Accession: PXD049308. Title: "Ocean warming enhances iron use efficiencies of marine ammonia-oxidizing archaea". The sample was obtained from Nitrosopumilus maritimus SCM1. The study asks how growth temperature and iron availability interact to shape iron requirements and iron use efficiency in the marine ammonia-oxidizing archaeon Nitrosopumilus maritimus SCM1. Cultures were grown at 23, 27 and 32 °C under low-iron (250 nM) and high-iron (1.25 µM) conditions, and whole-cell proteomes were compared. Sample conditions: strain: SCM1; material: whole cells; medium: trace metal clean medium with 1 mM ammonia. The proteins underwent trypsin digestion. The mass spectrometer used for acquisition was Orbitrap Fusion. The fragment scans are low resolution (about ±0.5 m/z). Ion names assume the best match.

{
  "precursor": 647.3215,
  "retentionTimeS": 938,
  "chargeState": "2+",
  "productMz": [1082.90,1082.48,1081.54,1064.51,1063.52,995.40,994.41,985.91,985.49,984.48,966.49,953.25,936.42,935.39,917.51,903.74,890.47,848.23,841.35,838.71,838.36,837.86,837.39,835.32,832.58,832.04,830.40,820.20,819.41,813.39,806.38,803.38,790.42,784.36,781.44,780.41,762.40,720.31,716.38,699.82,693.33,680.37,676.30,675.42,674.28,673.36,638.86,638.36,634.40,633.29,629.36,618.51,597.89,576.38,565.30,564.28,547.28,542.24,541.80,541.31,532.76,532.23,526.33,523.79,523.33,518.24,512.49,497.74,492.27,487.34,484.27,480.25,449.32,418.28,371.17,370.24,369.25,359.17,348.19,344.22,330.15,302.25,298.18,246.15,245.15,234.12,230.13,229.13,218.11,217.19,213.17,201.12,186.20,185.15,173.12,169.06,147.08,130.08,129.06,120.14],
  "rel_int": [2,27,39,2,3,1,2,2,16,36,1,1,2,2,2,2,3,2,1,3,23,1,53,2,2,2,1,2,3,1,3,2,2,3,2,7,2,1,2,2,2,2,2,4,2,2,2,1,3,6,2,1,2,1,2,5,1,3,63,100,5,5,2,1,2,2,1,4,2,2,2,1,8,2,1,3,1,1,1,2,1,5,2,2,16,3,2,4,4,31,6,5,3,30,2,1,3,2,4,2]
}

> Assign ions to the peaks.
147.08 = y1 +K; 234.12 = y2 +S; 449.32 = y4 +TN; 564.28 = y5 +D; 780.41 = y7 +SE; 837.39 = y8 +G; 984.48 = y9 +F; 1081.54 = y10 +P; 541.31 = y10^2; 213.17 = b2 +VI; 129.06 = y1-H2O; 217.19 = y2-NH3; 675.42 = y6-H2O; 762.40 = y7-H2O; 819.41 = y8-H2O; 1063.52 = y10-H2O; 185.15 = a2; 120.14 = imm. F; 565.30 = y5+i; 781.44 = y7+i; 985.49 = y9+i; 1082.48 = y10+i

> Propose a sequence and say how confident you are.
  VIPFGSEDTNSK (0.99)

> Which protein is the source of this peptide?
Proline--tRNA ligase (proS, A9A3C5), residues 451 to 462.